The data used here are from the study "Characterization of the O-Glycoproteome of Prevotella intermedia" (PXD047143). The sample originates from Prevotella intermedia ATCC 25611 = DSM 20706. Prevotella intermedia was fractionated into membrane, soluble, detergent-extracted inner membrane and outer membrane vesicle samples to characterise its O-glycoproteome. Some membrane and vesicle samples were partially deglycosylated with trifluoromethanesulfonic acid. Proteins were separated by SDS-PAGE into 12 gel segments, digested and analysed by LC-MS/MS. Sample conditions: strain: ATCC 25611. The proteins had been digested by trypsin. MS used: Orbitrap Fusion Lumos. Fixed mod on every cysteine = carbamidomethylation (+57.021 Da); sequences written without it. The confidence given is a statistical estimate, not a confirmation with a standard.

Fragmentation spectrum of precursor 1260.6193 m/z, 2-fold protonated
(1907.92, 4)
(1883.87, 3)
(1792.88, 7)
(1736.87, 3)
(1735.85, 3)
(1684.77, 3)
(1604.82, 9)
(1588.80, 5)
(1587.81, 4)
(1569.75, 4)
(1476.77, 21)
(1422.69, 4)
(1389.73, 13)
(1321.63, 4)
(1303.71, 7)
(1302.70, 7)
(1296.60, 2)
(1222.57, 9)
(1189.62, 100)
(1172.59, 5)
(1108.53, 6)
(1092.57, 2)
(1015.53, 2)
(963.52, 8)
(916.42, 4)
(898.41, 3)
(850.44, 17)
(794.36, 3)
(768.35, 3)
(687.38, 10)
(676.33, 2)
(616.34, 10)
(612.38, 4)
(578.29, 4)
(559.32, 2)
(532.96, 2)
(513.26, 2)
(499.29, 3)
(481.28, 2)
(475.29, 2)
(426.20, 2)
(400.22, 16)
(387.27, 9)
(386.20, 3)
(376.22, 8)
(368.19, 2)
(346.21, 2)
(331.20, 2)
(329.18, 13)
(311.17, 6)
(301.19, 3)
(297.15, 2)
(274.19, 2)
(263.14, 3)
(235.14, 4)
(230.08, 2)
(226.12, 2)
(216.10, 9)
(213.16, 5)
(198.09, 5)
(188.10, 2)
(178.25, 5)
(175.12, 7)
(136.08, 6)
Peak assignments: 175.12 y1, 274.19 y2, 387.27 y3, 559.32 y5, 616.34 y6, 687.38 y7, 850.44 y8, 963.52 y9, 1092.57 y10, 1189.62 y11, 1302.70 y12, 1389.73 y13, 1476.77 y14, 1604.82 y15, 1792.88 y17, 1907.92 y18, 216.10 b2, 329.18 b3, 400.22 b4, 499.29 b5, 916.42 b9, 1172.59 y11-NH3, 1587.81 y15-NH3, 198.09 b2-H2O, 311.17 b3-H2O, 481.28 b5-H2O, 768.35 b8-NH3, 898.41 b9-H2O, 188.10 a2, 301.19 a3, 230.08 internal ND, 136.08 imm(Y), 1303.71 y12+i, 1588.80 y15-NH3+i
Possible sequences:
  NTIAVNDGMQSSIPEIYAGGDIVR | 99%
Calculated mass: 2519.2326 Da; Precursor error: -3.4 ppm; Intensity explained: 77%; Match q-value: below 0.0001; Neutral mass: 2519.224 Da
Apparently also in the isolation window: LVYVYAQDFTVNGGSLSETMAQK (2+), giving 213.16 b2, 346.21 y3, 376.22 b3, 475.29 b4, 578.29 y5, 1108.53 y11, 1222.57 y12, 1321.63 y13, 1422.69 y14, 1569.75 y15, 1883.87 y18